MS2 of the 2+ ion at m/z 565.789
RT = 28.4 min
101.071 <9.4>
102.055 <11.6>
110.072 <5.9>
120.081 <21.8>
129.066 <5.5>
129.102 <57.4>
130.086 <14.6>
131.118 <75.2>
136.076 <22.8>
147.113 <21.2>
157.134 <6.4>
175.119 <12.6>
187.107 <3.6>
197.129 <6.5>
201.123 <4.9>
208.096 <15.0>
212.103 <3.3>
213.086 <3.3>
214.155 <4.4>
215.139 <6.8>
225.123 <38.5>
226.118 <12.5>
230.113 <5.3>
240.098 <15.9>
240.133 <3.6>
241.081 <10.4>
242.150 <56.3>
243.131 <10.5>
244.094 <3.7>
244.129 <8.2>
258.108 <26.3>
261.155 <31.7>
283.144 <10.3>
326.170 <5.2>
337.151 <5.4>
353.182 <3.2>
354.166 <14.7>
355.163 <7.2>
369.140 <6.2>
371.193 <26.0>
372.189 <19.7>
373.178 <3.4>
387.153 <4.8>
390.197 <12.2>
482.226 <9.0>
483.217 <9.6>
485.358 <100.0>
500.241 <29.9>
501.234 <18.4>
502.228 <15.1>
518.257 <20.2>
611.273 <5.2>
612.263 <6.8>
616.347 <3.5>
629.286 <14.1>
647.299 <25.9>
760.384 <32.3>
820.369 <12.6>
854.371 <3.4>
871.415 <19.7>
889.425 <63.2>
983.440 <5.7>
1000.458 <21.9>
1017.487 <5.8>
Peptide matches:
#1 LQELEQENK (0.99)
Mods: none
Calculated monoisotopic mass: 1129.5615 Da
Intensity explained: 60%
Bond coverage: 8 of 8
Neutral mass: 1129.563 Da
Stretches of unproven order: none
Fragment ions: 889.43 = y7 | 129.10 = y1-H2O | 242.15 = b2 | 225.12 = b2-NH3 | 760.38 = y6 | 261.16 = y2 | 500.24 = y4-H2O | 258.11 = internal QE | 371.19 = b3 | 647.30 = y5 | 1000.46 = y8-NH3 | 147.11 = y1 | 518.26 = y4 | 871.42 = y7-H2O | 372.19 = y3-H2O | 501.23 = y4-NH3 | 240.10 = internal QE-H2O | 354.17 = b3-NH3 | 130.09 = y1-NH3 | 629.29 = y5-H2O | 390.20 = y3 | 102.06 = immonium E | 101.07 = immonium Q | 244.13 = y2-NH3 | 369.14 = internal EQE-H2O | 1017.49 = y8 | 230.11 = internal QE-CO | 387.15 = internal EQE | 214.16 = a2 | 244.09 = internal EN | 353.18 = b3-H2O

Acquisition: Sample: Homo sapiens. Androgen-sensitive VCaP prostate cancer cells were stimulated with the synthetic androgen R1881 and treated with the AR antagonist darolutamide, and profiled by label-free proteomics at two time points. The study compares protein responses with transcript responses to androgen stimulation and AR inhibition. Experimental condition: strain: VCaP; material: prostate cancer cell line. The protein sample was treated with trypsin for digestion. Peptides were fragmented with HCD and the spectra were recorded on Q Exactive Plus.